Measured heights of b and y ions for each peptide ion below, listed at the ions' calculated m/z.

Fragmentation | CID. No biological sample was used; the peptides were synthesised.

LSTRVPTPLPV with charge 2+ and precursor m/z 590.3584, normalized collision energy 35
215.139 43 y2+
425.276 10 y4+
426.751 4 b8++
458.272 2 b4+
483.293 8 b9++
490.300 2 y9++
526.324 3 y5+
531.819 18 b10++
533.816 5 y10++
557.341 12 b5+
623.376 9 y6+
654.393 1 b6+
722.445 2 y7+
755.441 20 b7+
852.494 1 b8+
878.546 2 y8+
965.578 100 b9+
979.594 2 y9+

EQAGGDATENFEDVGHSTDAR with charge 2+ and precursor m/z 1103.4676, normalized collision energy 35
361.183 1 y3+
462.231 4 y4+
549.263 25 y5+
558.215 2 b6+
629.253 3 b7+
674.300 2 y12++
686.322 21 y6+
730.300 2 b8+
743.343 87 y7+
789.345 3 y14++
824.864 24 y15++
842.411 100 y8+
859.343 5 b9+
882.377 4 y16++
910.888 7 y17++
923.380 1 b18++
939.398 24 y18++
957.438 38 y9+
973.386 4 b10+
974.917 20 y19++
1016.412 1 b20++
1038.946 4 y20++
1086.481 88 y10+
1120.454 2 b11+
1233.549 19 y11+
1249.497 4 b12+
1347.592 30 y12+
1364.524 20 b13+
1463.592 8 b14+
1476.635 13 y13+
1520.614 2 b15+
1577.683 10 y14+
1648.720 18 y15+
1657.672 9 b16+
1744.704 3 b17+
1845.752 2 b18+
1877.790 1 y18+
1948.827 2 y19+
1960.779 18 b19+

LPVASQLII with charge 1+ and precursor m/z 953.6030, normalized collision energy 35
381.250 2 b4+
468.282 6 b5+
573.361 1 y5+
596.340 27 b6+
709.424 75 b7+
822.508 100 b8+
840.519 2 y8+

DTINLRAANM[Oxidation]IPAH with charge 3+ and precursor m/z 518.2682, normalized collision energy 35
156.077 2 y1+
217.082 12 b2+
292.647 3 y5++
324.167 17 y3+
330.166 4 b3+
349.668 11 y6++
357.201 2 b6++
385.187 4 y7++
392.719 2 b7++
420.705 3 y8++
428.238 12 b8++
437.251 13 y4+
444.209 4 b4+
485.259 9 b9++
498.756 30 y9++
555.298 28 y10++
557.293 6 b5+
558.777 17 b10++
584.286 9 y5+
612.319 100 y11++
615.319 4 b11++
668.861 75 y12++
698.329 16 y6+
699.364 8 b13++
713.394 2 b6+
769.366 2 y7+
784.431 2 b7+
840.403 2 y8+
855.468 4 b8+

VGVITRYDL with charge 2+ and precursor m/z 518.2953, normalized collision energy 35
157.097 3 b2+
247.129 10 y2+
256.166 31 b3+
369.250 15 b4+
390.716 3 y6++
395.235 1 b7++
410.192 8 y3+
440.250 19 y7++
452.748 53 b8++
468.761 3 y8++
470.297 5 b5+
566.293 20 y4+
626.398 18 b6+
667.341 100 y5+
780.425 85 y6+
789.462 22 b7+
879.493 18 y7+
904.489 17 b8+
936.515 16 y8+

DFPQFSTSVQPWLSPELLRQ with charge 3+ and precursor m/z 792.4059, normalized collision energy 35
263.103 1 b2+
303.178 9 y2+
378.224 10 y6++
416.262 5 y3+
421.740 6 y7++
478.282 3 y8++
488.214 4 b4+
529.346 5 y4+
571.322 4 y9++
619.848 100 y10++
635.282 15 b5+
658.388 9 y5+
683.878 50 y11++
722.314 12 b6+
733.412 7 y12++
755.441 69 y6+
776.928 17 y13++
823.362 9 b7+
827.452 11 y14++
842.473 64 y7+
870.968 19 y15++
910.394 3 b8+
944.502 15 y16++
955.557 18 y8+
1008.531 10 y17++
1009.463 28 b9+
1057.057 20 y18++
1115.071 37 b19++
1130.592 3 y19++
1137.521 39 b10+
1141.636 3 y9+
1238.689 11 y10+
1420.653 4 b12+
1533.737 3 b13+
1620.769 3 b14+

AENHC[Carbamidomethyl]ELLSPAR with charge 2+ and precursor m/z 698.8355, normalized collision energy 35
246.156 2 y2+
315.130 1 b3+
328.708 2 y6++
343.209 43 y3+
427.677 1 b7++
430.241 94 y4+
452.189 15 b4+
473.245 1 y8++
527.735 3 b9++
541.774 66 y9++
543.325 40 y5+
576.261 2 b10++
598.796 92 y10++
611.780 1 b11++
612.219 17 b5+
656.409 39 y6+
663.317 10 y11++
741.262 18 b6+
785.452 48 y7+
854.346 32 b7+
945.482 100 y8+
967.430 53 b8+
1054.462 24 b9+
1082.541 16 y9+
1196.584 6 y10+
1222.552 6 b11+

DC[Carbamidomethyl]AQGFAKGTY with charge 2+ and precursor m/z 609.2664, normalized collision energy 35
182.081 13 y1+
270.145 6 y5++
276.065 31 b2+
283.129 10 y2+
340.150 13 y3+
347.102 26 b3+
372.190 1 y7++
436.219 4 y8++
439.695 6 b8++
468.245 42 y4+
471.738 5 y9++
475.161 31 b4+
518.729 85 b10++
532.182 18 b5+
539.282 51 y5+
551.753 18 y10++
679.250 29 b6+
686.351 20 y6+
743.372 100 y7+
750.288 34 b7+
871.431 29 y8+
878.383 21 b8+
935.404 20 b9+
942.468 43 y9+
1036.452 66 b10+

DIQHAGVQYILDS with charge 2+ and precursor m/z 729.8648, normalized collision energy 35
221.077 3 y2+
229.118 5 b2+
334.161 11 y3+
357.177 2 b3+
447.245 7 y4+
494.236 3 b4+
506.746 30 b9++
551.780 2 y10++
563.288 92 b10++
565.273 7 b5+
610.308 25 y5+
615.809 6 y11++
619.830 72 b11++
622.294 4 b6+
672.351 4 y12++
677.344 100 b12++
721.363 32 b7+
738.367 3 y6+
837.435 2 y7+
849.421 30 b8+
894.457 2 y8+
965.494 2 y9+
1012.485 36 b9+
1102.553 3 y10+
1125.569 71 b10+
1238.653 23 b11+

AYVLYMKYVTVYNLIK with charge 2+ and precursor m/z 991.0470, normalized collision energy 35
334.176 12 b3+
373.281 4 y3+
447.260 10 b4+
487.324 8 y4+
566.299 4 b9++
610.324 18 b5+
616.823 2 b10++
620.869 4 y10++
650.387 25 y5+
666.357 2 b11++
686.389 8 y11++
741.364 21 b6+
747.889 6 b12++
749.456 16 y6+
767.921 12 y12++
804.910 7 b13++
824.463 28 y13++
850.503 47 y7+
861.452 39 b14++
869.459 7 b7+
873.997 19 y14++
917.994 2 b15++
949.572 46 y8+
955.528 5 y15++
1032.522 24 b8+
1112.635 100 y9+
1131.591 28 b9+
1232.638 12 b10+
1240.730 48 y10+
1331.707 21 b11+
1371.771 45 y11+
1494.770 6 b12+
1534.834 26 y12+
1608.813 4 b13+
1647.918 6 y13+
1721.897 8 b14+
1834.981 4 b15+

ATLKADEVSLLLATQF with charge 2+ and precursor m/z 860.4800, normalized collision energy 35
294.145 10 y2+
395.193 14 y3+
414.271 8 b4+
466.230 20 y4+
485.308 3 b5+
514.785 5 b10++
571.327 31 b11++
579.314 36 y5+
600.335 7 b6+
627.869 36 b12++
663.387 33 b13++
692.398 35 y6+
713.911 33 b14++
717.896 2 y13++
729.378 14 b7+
774.438 9 y14++
777.940 34 b15++
805.482 10 y7+
824.961 2 y15++
828.446 80 b8+
892.514 30 y8+
915.478 17 b9+
991.582 10 y9+
1028.562 59 b10+
1120.625 2 y10+
1141.646 100 b11+
1235.652 1 y11+
1254.730 79 b12+
1306.689 3 y12+
1325.767 47 b13+
1426.815 30 b14+